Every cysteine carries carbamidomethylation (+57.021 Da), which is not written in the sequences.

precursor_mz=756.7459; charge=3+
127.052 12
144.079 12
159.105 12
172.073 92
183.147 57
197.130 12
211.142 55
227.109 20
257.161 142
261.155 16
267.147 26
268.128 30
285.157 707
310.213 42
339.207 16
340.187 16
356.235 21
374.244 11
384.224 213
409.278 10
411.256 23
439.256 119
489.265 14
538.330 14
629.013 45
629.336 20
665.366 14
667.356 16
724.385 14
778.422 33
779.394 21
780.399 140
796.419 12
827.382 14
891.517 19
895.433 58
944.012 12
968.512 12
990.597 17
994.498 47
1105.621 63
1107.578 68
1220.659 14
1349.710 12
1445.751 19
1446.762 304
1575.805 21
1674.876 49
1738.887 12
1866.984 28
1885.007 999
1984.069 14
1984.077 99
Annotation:
m/z 144.08: a2
m/z 172.07: b2
m/z 197.13: internal VP
m/z 257.16: a3
m/z 261.16: y2
m/z 267.15: b3-H2O
m/z 268.13: b3-NH3
m/z 285.16: b3
m/z 310.21: internal LVP
m/z 340.19: internal PEI
m/z 374.24: y3
m/z 384.22: b4
m/z 439.26: internal PIVE
m/z 489.27: y4
m/z 779.39: y14-H2O 2+
m/z 780.40: y7
m/z 895.43: y8
m/z 994.50: y9
m/z 1107.58: y10
m/z 1220.66: y11
m/z 1349.71: y12
m/z 1446.76: y13
m/z 1575.81: y14
m/z 1674.88: y15
m/z 1866.98: y17-H2O
m/z 1885.01: y17
m/z 1984.08: y18
Putative peptide: NGLVPIVEPEILVDGPHDINK
Assignment confidence: firm, 99%
PTMs: none
Precursor mass error: -0.1 ppm
Matched intensity: 85%
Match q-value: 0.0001
Source protein: Fructose-bisphosphate aldolase (CEY00_Acc13454, A0A2R6QW32)
Organism: Actinidia chinensis
Order taken from the database: N1-G2, P5-I6, G15-H17, N20-K21

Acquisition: The sample comes from Actinidia chinensis. EVs pelleted by ultracentrifugation (100000 g) from germination medium, lysed in RIPA, S-trap trypsin digestion, RP-HPLC (C18 microflow) on TripleTOF 6600+, data-dependent acquisition (Top 30). Digest: trypsin. Which instrument? TripleTOF 6600.